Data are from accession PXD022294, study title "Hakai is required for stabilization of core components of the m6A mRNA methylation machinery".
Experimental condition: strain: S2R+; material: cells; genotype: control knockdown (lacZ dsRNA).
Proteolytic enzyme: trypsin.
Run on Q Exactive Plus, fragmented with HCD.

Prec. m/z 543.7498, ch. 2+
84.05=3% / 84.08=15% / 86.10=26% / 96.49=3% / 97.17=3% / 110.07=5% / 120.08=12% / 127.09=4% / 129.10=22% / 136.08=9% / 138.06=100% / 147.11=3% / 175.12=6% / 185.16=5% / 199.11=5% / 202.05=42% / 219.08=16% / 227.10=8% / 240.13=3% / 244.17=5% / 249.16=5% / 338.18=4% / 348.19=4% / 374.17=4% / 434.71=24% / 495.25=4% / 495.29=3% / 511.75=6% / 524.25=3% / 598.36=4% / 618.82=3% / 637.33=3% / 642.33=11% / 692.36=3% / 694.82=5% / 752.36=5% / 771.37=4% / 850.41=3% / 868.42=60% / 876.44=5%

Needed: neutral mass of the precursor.
First m/z − 1.00728, then × 2: 1085.485 Da.

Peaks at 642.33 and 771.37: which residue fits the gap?
Gap of 129.04 observed, consistent with residue mass 129.04 for glutamate (E).

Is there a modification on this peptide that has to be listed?
Yes, modified as follows: oxidation on M2.

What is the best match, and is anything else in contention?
{"AM[+15.9949]PEFFNSK": 0.99}

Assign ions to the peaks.
imm. E-H2O (84.05), imm. K-NH3 (84.08), imm. F (120.08), y1-H2O (129.10), y1 (147.11), b2 (219.08), y3 (348.19), internal-PEF (374.17), y7(2+) (434.71), y4 (495.25), prec-CH4SO(2+) (511.75), y5 (642.33), y6 (771.37), y7-H2O (850.41), y7 (868.42)